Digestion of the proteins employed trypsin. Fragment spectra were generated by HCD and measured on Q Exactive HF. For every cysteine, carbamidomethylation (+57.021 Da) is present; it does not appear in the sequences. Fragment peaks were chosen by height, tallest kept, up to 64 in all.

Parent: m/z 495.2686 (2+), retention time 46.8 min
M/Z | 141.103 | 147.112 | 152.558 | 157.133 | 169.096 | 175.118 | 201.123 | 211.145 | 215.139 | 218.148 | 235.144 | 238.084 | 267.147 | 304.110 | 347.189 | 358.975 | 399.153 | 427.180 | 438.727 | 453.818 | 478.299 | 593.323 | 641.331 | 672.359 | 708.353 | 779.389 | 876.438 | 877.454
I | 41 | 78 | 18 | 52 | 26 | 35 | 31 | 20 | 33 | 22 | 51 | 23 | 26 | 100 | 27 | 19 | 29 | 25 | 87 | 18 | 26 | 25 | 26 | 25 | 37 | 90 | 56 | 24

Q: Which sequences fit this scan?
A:
- IPADDIFAK (prob. 0.99)

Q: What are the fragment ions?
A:
141.103,int(PA-CO)
147.112,y1
169.096,int(PA)
201.123,y2-NH3
211.145,b2
218.148,y2
438.727,y8^2+
478.299,y4
593.323,y5
708.353,y6
779.389,y7
876.438,y8